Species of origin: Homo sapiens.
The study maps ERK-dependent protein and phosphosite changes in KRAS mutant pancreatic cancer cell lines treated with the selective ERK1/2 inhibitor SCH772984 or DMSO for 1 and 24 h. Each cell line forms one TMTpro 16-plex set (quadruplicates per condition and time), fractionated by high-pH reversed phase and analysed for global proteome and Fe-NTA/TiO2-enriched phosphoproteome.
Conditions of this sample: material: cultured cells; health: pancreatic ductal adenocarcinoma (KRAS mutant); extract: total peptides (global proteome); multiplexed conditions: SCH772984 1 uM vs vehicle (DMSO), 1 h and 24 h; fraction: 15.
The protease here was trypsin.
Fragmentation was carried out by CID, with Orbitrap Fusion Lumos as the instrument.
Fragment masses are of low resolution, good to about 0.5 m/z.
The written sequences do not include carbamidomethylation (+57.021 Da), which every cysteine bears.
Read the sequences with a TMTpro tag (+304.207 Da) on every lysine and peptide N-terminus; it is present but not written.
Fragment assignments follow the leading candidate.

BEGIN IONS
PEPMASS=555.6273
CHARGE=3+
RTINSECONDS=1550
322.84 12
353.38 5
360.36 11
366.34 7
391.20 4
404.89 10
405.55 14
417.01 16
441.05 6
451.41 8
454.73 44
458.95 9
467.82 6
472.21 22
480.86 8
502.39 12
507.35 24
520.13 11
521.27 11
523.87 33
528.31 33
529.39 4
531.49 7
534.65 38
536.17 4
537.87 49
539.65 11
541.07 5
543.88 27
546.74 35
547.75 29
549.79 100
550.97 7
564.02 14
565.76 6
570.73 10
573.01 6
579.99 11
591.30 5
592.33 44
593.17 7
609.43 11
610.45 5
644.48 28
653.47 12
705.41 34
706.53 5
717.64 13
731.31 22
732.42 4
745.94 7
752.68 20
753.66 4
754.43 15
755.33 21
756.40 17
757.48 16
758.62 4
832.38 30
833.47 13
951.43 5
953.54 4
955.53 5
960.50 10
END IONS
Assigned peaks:
y4: 507.35
y5++: 322.84
y6: 731.31
y6++: 366.34
y7: 832.38
y7++: 417.01
y8: 960.50
y8++: 480.86
y10++: 573.01
b3: 592.33
b4: 705.41
b6++: 467.82
b8++: 579.99
b9++: 653.47
b10++: 717.64
b11++: 745.94
y9-H2O++: 528.31
b6-H2O++: 458.95
b7-H2O++: 502.39
y5 or b9-H2O++: 644.48
p-H2O+++: 549.79
b3 isotope: 593.17
b4 isotope: 706.53
y6 isotope: 732.42
Sequences that fit:
1) SEAIQTSHFQGR: 0.99
Molecular formula: C65[13C]7H114N20[15N]2O23
Calculated mass: 1663.8603 Da
Intensity explained: 45%
Bonds covered: 10 of 11
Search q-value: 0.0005
Precursor neutral mass: 1663.860 Da
Order not fixed by the main ion series: S1-E2